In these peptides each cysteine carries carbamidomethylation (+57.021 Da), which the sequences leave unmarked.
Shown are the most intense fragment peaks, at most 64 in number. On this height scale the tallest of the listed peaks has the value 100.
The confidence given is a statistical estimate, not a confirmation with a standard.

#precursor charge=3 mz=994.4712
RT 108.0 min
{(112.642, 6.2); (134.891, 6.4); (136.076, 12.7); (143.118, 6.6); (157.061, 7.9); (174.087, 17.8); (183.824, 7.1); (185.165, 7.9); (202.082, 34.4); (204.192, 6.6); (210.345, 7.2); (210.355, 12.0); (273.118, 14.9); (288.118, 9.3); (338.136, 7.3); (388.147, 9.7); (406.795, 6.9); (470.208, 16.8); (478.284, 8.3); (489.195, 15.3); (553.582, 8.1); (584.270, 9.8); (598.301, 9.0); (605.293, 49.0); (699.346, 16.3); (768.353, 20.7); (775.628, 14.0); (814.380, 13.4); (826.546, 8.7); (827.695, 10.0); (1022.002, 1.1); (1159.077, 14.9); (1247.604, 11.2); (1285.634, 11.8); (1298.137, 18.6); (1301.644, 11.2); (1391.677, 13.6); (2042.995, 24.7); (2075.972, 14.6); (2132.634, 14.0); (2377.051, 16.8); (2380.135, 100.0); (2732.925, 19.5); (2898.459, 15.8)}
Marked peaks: 470.208: y3, 598.301: y4, 699.346: y5, 814.380: y6, 1301.644: y10, 2042.995: y16, 1022.002: y16²⁺, 2380.135: y19, 202.082: b2, 273.118: b3, 388.147: b4, 489.195: b5, 584.270: b6-H2O, 1247.604: b22-H2O²⁺, 174.087: a2, 288.118: int ADT, 338.136: int SSY, 136.076: imm Y
Best candidate: NSADTISSYFVGKM(+15.99)YFNLIDTKCYK - highly likely, 90%
Monoisotopic mass: 2980.3987 Da | Precursor error: -2.3 ppm | Matched intensity: 50% | Backbone bonds with an ion: 11 of 24 | Neutral mass: 2980.392 Da

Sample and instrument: Origin (species): Apis mellifera. Sample conditions: material: crude venom. Enzyme used for proteolysis: trypsin. Data were collected on Q Exactive HF-X.